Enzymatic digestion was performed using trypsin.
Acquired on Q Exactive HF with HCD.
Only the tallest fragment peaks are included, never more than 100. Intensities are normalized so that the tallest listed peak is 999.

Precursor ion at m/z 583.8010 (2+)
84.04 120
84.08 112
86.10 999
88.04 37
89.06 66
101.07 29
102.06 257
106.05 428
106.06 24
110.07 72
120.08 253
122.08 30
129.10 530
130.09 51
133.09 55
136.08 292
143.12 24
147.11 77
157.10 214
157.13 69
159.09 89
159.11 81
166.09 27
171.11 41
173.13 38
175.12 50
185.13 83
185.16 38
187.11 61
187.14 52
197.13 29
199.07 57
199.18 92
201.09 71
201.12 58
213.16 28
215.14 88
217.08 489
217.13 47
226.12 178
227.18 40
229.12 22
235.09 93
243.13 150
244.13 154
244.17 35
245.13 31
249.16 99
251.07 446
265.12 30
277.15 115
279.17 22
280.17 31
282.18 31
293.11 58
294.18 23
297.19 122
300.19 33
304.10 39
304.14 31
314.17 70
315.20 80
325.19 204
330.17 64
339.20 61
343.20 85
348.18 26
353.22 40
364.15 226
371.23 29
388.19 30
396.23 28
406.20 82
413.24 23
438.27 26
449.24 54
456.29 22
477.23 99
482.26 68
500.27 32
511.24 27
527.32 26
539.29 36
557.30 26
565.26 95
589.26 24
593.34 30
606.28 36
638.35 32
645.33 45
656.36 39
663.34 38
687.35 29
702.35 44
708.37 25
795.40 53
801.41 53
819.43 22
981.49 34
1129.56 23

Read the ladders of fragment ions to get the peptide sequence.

The precursor ion (m/z 583.8010, charge 2+) has a neutral mass of 1165.587 Da.

y ions in order from the C-terminus, measured from water plus a proton (19.018):
y1 106.05: +87.03 = S
y2 235.09: +129.04 = E
y3 348.18: +113.09 = L/I
y4 511.24: +163.06 = Y
Delta (MH+ - last y): 655.35 = an unread stretch

b ladder as read from the N-terminus, with a proton (1.007) as the base:
b? 157.10: +156.09 = a gap, perhaps R, or G + V
b? 244.13: +87.03 = S
b? 343.20: +99.07 = V
b? 456.29: +113.09 = L/I
b? 527.32: +71.03 = A
b? 656.36: +129.04 = E
b? 819.43: +163.07 = Y
Last b -> MH+ - H2O (whole peptide): 329.15 = an unread stretch

Together the steps give <gap 156.09>SVLAEYLES, with each open stretch written as its mass. Any L could be I.

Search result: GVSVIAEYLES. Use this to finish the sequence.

156.09 = GV (calculated 156.090)
Peptide mass: 1165.587 Da (calculated).

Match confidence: 0.99
Fragment assignments:
imm E-H2O: 84.04
imm L/I: 86.10
y1-H2O: 88.04
imm E: 102.06
y1: 106.05
a2: 129.10
imm Y: 136.08
b2: 157.10
int(IA-CO): 157.13
int(VS-CO): 159.11
int(IA): 185.13
int(VI-CO): 185.16
int(VS): 187.11
int(AE): 201.09
int(VI): 213.16
int(LE-CO): 215.14
y2-H2O: 217.08
b3-H2O: 226.12
y2: 235.09
int(LE): 243.13
b3: 244.13
int(YL-CO): 249.16
int(EY-CO): 265.12
int(YL): 277.15
int(SVI-H2O): 282.18
int(EY): 293.11
int(SVI): 300.19
int(IAE): 314.17
a4: 315.20
b4-H2O: 325.19
y3-H2O: 330.17
b4: 343.20
y3: 348.18
int(AEY): 364.15
int(SVIA): 371.23
int(EYL-H2O): 388.19
int(EYL): 406.20
int(VIAE): 413.24
b5-H2O: 438.27
b5: 456.29
int(IAEY): 477.23
y4: 511.24
b6: 527.32
b7-H2O: 638.35
b7: 656.36
b8-H2O: 801.41
b8: 819.43